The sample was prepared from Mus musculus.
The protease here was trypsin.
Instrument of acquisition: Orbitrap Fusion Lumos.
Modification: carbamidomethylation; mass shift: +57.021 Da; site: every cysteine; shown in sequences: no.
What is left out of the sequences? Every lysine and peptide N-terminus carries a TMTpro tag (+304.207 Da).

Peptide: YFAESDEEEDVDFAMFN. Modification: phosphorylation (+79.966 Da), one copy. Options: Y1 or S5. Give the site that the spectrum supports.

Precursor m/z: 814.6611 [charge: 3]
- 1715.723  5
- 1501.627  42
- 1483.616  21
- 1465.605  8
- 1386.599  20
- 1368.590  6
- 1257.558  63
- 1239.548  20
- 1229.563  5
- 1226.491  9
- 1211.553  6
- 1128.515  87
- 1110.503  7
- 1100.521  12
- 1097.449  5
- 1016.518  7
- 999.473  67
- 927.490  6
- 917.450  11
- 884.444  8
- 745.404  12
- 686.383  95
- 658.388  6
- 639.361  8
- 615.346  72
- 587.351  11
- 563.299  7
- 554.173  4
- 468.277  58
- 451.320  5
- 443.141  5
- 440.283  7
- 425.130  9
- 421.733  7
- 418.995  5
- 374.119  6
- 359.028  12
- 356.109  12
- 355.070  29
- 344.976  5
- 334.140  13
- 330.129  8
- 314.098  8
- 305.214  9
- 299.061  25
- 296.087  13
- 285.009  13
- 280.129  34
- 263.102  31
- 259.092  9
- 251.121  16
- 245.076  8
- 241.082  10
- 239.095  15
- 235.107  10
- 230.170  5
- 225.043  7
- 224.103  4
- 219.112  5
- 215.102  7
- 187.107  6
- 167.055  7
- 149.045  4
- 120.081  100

Site: S5. Peptide: YFAES(+79.97)DEEEDVDFAMFN. The ions b1 at 468.277, b2 at 615.346 and b3 at 686.383 fit S5 and not Y1.

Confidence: 98%
Explained peaks:
* 120.081 = F immonium
* 686.383 = b3
* 1128.515 = b7-H3PO4
* 615.346 = b2
* 999.473 = b6-H3PO4
* 1257.558 = b8-H3PO4
* 468.277 = b1
* 1501.627 = b10-H3PO4
* 280.129 = y2
* 263.102 = y2-NH3
* 1386.599 = b9-H3PO4
* 334.140 = internal-DFA
* 356.109 = internal-DEE-H2O
* 587.351 = a2
* 241.082 = internal-EE-H2O
* 259.092 = internal-EE
* 1226.491 = b7
* 305.214 = intact tag
* 330.129 = internal-DVD
* 245.076 = internal-DE
* 884.444 = b5-H3PO4
* 440.283 = a1
* 215.102 = internal-DV
* 374.119 = internal-DEE
* 187.107 = internal-DV-CO
* 658.388 = a3
* 1097.449 = b6
* 1715.723 = b12-H3PO4
* 219.112 = internal-FA